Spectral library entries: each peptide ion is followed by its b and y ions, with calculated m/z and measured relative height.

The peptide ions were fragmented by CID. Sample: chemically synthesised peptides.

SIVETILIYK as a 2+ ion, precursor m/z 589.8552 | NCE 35
[
201.12 [200] b2
300.19 [100] b3
310.18 [150] y2
423.26 [200] y3
429.23 [90] b4
489.80 [430] y8^2
530.28 [60] b5
536.34 [150] y4
546.34 [20] y9^2
643.37 [50] b6
649.43 [130] y5
750.48 [220] y6
756.45 [100] b7
869.53 [100] b8
879.52 [430] y7
978.59 [999] y8
1032.60 [40] b9
]

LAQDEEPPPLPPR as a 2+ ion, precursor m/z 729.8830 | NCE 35
[
272.17 [10] y2
313.19 [20] b3
369.22 [749] y3
428.21 [30] b4
516.28 [10] y9^2
557.26 [50] b5
573.79 [20] y10^2
579.36 [20] y5
637.82 [140] y11^2
673.34 [20] y12^2
676.41 [80] y6
686.30 [360] b6
773.47 [809] y7
783.35 [60] b7
902.51 [130] y8
1031.55 [50] y9
1090.54 [999] b10
1146.58 [60] y10
]

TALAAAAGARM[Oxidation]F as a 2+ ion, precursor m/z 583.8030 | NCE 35
[
286.18 [80] b3
313.12 [230] y2
357.21 [90] b4
370.18 [20] y7^2
405.70 [20] y8^2
428.25 [290] b5
441.22 [20] y9^2
469.22 [320] y3
497.76 [200] y10^2
499.29 [300] b6
501.26 [559] b11^2
533.28 [60] y11^2
540.26 [270] y4
570.32 [509] b7
597.28 [999] y5
627.35 [160] b8
668.32 [559] y6
698.38 [190] b9
739.36 [440] y7
810.39 [250] y8
854.48 [529] b10
881.43 [440] y9
994.51 [40] y10
1001.52 [70] b11
]